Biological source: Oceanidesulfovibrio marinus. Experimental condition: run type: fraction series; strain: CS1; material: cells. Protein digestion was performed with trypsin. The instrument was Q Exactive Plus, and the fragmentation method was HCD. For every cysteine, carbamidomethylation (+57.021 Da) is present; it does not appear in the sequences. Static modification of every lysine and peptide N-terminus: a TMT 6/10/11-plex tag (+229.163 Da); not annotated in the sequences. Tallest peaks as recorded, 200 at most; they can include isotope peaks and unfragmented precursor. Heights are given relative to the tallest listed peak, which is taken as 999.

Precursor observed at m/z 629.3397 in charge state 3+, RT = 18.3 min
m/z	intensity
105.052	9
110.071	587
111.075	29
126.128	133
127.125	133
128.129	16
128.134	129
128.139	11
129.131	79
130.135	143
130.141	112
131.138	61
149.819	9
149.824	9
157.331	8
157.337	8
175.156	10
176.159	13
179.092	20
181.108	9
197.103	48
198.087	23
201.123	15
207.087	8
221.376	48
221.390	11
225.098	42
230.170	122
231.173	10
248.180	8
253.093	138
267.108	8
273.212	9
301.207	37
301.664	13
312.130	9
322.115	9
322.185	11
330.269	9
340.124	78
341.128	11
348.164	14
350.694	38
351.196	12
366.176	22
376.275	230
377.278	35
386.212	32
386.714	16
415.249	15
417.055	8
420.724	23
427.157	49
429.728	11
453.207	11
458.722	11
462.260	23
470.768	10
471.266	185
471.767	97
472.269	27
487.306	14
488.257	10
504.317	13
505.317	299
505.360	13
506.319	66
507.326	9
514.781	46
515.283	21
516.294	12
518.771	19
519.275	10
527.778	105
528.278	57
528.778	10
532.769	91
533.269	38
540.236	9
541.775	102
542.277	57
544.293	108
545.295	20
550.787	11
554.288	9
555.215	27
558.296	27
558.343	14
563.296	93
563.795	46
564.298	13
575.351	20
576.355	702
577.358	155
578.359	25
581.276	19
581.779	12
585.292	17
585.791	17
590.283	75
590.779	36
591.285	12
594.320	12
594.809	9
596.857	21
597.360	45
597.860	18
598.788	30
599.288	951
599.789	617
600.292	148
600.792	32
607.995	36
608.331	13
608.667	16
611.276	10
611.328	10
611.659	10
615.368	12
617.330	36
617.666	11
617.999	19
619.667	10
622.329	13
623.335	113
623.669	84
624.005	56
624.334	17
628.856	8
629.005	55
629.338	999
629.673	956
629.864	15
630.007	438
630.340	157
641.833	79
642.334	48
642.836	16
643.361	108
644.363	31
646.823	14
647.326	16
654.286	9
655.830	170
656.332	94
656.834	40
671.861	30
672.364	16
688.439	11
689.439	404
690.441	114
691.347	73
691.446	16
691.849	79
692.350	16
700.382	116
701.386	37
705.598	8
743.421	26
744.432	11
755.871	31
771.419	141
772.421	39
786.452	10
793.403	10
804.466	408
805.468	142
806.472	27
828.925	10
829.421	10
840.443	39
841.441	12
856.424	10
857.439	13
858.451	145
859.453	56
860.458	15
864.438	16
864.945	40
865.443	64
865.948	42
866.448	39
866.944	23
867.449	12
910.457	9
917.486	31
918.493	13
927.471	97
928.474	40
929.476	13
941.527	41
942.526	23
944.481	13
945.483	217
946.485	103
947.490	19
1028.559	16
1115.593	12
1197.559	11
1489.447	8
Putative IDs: {"ANEVGASSHDIAEK": 0.99}
Mods: only the fixed ones | Calculated mass: 1884.9947 Da | Error: +1.4 ppm | Protein match: Cysteine--tRNA ligase (cysS, A0ABX6NER0) | Measured neutral mass: 1884.997 Da | Order not fixed by the main ion series: none
Peak annotations:
| m/z | ion |
|---|---|
| 110.071 | immonium H |
| 111.075 | immonium H isotope |
| 126.128 | reporter ion |
| 127.125 | reporter ion |
| 128.129 | reporter ion |
| 128.134 | reporter ion |
| 128.139 | reporter ion |
| 129.131 | reporter ion |
| 130.135 | reporter ion |
| 130.141 | reporter ion |
| 131.138 | reporter ion |
| 197.103 | int(SH-CO) |
| 207.087 | int(SH-H2O) |
| 225.098 | int(SH) |
| 230.170 | whole tag |
| 231.173 | whole tag isotope |
| 253.093 | int(HD) |
| 273.212 | a1 |
| 301.207 | b1 |
| 312.130 | int(SSH) |
| 322.115 | int(SHD-H2O) |
| 340.124 | int(SHD) |
| 341.128 | int(SHD) isotope |
| 366.176 | int(HDI) |
| 376.275 | y1 |
| 377.278 | y1 isotope |
| 415.249 | b2 |
| 427.157 | int(SSHD) |
| 453.207 | int(SHDI) |
| 462.260 | y6-H2O++ |
| 471.266 | y6++ |
| 471.767 | y6++ isotope |
| 472.269 | y6++ 2nd isotope |
| 487.306 | y2-H2O |
| 505.317 | y2 |
| 506.319 | y2 isotope |
| 507.326 | y2 2nd isotope |
| 514.781 | y7++ |
| 515.283 | y7++ isotope |
| 516.294 | a3 |
| 532.769 | b9-H2O++ |
| 533.269 | b9-H2O++ isotope |
| 541.775 | b9++ |
| 542.277 | b9++ isotope |
| 544.293 | b3 |
| 545.295 | b3 isotope |
| 558.296 | y8++ |
| 558.343 | y3-H2O |
| 576.355 | y3 |
| 577.358 | y3 isotope |
| 578.359 | y3 2nd isotope |
| 590.283 | b10-H2O++ |
| 590.779 | b10-H2O++ isotope |
| 591.285 | b10-H2O++ 2nd isotope |
| 599.288 | b10++ |
| 599.789 | b10++ isotope |
| 600.292 | b10++ 2nd isotope |
| 600.792 | b10++ 3rd isotope |
| 615.368 | a4 |
| 622.329 | y10++ |
| 623.335 | p-H2O+++ |
| 623.669 | p-H2O+++ isotope |
| 624.005 | p-H2O+++ 2nd isotope |
| 624.334 | p-H2O+++ 3rd isotope |
| 629.338 | p+++ |
| 629.673 | p+++ isotope |
| 630.007 | p+++ 2nd isotope |
| 630.340 | p+++ 3rd isotope |
| 643.361 | b4 |
| 644.363 | b4 isotope |
| 646.823 | b11-H2O++ |
| 647.326 | b11-H2O++ isotope |
| 655.830 | b11++ |
| 656.332 | b11++ isotope |
| 656.834 | b11++ 2nd isotope |
| 671.861 | y11++ |
| 672.364 | y11++ isotope |
| 689.439 | y4 |
| 690.441 | y4 isotope |
| 691.347 | b12++ |
| 691.446 | y4 2nd isotope |
| 691.849 | b12++ isotope |
| 692.350 | b12++ 2nd isotope |
| 700.382 | b5 |
| 701.386 | b5 isotope |
| 743.421 | a6 |
| 755.871 | b13++ |
| 771.419 | b6 |
| 772.421 | b6 isotope |
| 786.452 | y5-H2O |
| 793.403 | y13++ |
| 804.466 | y5 |
| 805.468 | y5 isotope |
| 806.472 | y5 2nd isotope |
| 840.443 | b7-H2O |
| 841.441 | b7-H2O isotope |
| 858.451 | b7 |
| 859.453 | b7 isotope |
| 860.458 | b7 2nd isotope |
| 917.486 | a8 |
| 918.493 | a8 isotope |
| 927.471 | b8-H2O |
| 928.474 | b8-H2O isotope |
| 929.476 | b8-H2O 2nd isotope |
| 941.527 | y6 |
| 942.526 | y6 isotope |
| 945.483 | b8 |
| 946.485 | b8 isotope |
| 947.490 | b8 2nd isotope |
| 1028.559 | y7 |
| 1115.593 | y8 |
| 1197.559 | b10 |